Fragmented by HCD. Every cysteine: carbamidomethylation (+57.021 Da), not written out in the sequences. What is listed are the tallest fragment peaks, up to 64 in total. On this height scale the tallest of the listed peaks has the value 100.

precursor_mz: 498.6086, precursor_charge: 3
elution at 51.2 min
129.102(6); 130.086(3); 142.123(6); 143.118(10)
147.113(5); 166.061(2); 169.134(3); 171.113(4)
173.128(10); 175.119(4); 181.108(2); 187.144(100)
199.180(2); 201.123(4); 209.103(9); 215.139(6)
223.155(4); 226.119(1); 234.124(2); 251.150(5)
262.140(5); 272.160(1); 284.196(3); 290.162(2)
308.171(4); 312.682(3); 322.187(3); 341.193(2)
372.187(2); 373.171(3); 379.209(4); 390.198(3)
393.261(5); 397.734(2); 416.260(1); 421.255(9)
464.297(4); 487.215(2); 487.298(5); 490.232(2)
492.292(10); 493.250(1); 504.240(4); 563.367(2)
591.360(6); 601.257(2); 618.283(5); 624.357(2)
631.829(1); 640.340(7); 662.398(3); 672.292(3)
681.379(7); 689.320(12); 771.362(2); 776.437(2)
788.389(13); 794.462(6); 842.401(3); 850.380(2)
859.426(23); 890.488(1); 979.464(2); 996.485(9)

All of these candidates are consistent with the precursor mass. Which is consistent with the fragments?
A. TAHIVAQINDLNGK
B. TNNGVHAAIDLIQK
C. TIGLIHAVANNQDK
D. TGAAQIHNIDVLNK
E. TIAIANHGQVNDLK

C, that is, TIGLIHAVANNQDK. Match counts for b and y ions: 1 for A, 1 for B, 12 for C, 1 for D and 3 for E.

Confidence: 0.99
Fragment annotation: 129.10: y1-H2O | 130.09: y1-NH3 | 143.12: int(IG-CO) | 147.11: y1 | 171.11: int(IG) | 181.11: int(HA-CO) | 187.14: a2 | 209.10: int(HA) | 215.14: b2 | 223.16: int(IH-CO) | 251.15: int(IH) | 262.14: y2 | 272.16: b3 | 284.20: int(IGL) | 308.17: int(HAV) | 322.19: int(IHA) | 372.19: y3-H2O | 373.17: y3-NH3 | 379.21: int(HAVA) | 390.20: y3 | 421.26: int(GLIH) | 487.22: y4-NH3 | 490.23: y9-NH3(2+) | 504.24: y4 | 601.26: y5-NH3 | 618.28: y5 | 631.83: y12-NH3(2+) | 640.34: y12(2+) | 672.29: y6-NH3 | 689.32: y6 | 771.36: y7-NH3 | 788.39: y7 | 842.40: y8-NH3 | 859.43: y8 | 979.46: y9-NH3 | 996.49: y9